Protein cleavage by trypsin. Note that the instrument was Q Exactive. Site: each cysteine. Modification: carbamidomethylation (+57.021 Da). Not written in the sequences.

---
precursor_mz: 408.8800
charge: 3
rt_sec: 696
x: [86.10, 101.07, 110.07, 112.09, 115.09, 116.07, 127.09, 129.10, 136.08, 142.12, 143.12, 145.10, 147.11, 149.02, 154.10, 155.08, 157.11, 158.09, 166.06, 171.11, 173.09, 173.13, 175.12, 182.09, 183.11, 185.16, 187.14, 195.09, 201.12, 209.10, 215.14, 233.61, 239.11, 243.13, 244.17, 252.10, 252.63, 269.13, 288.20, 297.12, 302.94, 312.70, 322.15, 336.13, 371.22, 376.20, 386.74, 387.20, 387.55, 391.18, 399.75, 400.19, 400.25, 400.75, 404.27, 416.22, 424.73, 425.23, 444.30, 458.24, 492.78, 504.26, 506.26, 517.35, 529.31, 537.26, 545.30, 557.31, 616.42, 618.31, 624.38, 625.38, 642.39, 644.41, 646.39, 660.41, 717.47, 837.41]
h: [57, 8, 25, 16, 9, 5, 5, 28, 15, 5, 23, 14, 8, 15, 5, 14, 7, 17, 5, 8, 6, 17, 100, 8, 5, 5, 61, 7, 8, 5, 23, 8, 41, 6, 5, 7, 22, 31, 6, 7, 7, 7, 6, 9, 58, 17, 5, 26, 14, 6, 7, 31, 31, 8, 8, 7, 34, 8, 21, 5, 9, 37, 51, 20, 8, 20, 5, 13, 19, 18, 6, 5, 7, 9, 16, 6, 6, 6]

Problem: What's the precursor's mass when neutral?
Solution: Mass (neutral) 1223.618 Da, computed as (m/z − 1.00728) × 3.

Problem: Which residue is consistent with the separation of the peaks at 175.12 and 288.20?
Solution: The peaks are 113.08 apart, matching leucine or isoleucine (L/I) with residue mass 113.08.

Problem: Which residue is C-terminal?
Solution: Residue: arginine (R).

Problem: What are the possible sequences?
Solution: AHRGDPM[Oxidation]GVLR
Reliability: very high, 98%

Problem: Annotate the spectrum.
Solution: 175.12: y1; 288.20: y2; 444.30: y4; 209.10: b2; 537.26: b5; 269.13: b5²⁺; 391.18: b7²⁺; 157.11: y1-H2O; 158.09: y1-NH3; 624.38: y6-CH4SO; 387.55: prec-CH4SO³⁺; 86.10: immonium L/I; 110.07: immonium H; 112.09: immonium R-NH3

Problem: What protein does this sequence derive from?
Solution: ATP-dependent DNA helicase (FRAAL3805, Q0RJ65), residues 238 to 248.

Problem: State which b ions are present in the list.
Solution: b2, b5 and b7.

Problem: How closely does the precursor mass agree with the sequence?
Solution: The m/z should be 408.8804 in theory, so the error is -0.9 ppm.

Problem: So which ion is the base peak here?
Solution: It is y1 at m/z 175.12: the last residue (R), charge 1+.